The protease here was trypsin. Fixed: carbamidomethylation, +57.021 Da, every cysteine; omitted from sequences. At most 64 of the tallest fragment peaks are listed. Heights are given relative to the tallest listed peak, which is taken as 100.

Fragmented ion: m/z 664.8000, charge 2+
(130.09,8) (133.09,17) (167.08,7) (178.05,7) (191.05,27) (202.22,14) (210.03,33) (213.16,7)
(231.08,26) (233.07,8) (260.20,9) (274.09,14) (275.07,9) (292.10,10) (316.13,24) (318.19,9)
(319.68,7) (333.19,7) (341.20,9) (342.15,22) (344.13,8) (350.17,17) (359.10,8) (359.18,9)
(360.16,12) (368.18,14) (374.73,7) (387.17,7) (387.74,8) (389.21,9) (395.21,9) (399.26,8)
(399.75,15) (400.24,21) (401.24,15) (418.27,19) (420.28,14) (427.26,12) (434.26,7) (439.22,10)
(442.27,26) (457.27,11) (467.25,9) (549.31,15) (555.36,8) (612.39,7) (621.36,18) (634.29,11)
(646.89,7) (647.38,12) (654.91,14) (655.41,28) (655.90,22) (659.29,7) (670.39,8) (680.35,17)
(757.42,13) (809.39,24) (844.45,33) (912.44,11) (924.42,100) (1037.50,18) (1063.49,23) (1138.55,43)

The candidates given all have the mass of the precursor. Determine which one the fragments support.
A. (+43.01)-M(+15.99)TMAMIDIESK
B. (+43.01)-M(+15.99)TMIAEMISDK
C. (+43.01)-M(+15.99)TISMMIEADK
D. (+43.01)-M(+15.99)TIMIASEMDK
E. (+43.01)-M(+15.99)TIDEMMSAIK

Candidate E. b and y ions matched in the spectrum: 4 for A, 4 for B, 5 for C, 5 for D and 10 for E.

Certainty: 0.90
Peak assignments: 260.20 y2; 418.27 y4; 549.31 y5; 680.35 y6; 809.39 y7; 924.42 y8; 1037.50 y9; 1138.55 y10; 191.05 b1; 292.10 b2; 130.09 y1-NH3; 401.24 y4-NH3; 274.09 b2-H2O; 387.17 b3-H2O